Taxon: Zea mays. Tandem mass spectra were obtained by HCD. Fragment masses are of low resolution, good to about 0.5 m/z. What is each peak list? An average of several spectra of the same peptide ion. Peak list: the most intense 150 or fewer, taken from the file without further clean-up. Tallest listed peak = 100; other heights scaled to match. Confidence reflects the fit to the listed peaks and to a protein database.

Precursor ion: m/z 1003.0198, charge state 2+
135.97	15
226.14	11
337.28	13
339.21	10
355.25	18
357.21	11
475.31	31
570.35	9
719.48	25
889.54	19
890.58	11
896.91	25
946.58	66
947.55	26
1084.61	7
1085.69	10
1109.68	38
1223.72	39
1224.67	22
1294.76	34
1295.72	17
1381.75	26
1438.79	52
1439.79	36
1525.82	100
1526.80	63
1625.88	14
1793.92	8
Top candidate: VLPAVSGSANYGGLMLWNR (confidence 0.99)
Modified residues: none
Elemental formula: C90H141N25O25S
Calculated monoisotopic mass: 2004.0251 Da
Order taken from the database: V1-L2, P3-V5, G13-L14, M15-L16, W17-R19
What each peak is: 475.31: y3; 570.35: y4-H2O; 719.48: y5; 889.54: y7; 890.58: y7 isotope; 896.91: y17²⁺; 946.58: y8; 947.55: y8 isotope; 1109.68: y9; 1223.72: y10; 1224.67: y10 isotope; 1294.76: y11; 1295.72: y11 isotope; 1381.75: y12; 1438.79: y13; 1439.79: y13 isotope; 1525.82: y14; 1526.80: y14 isotope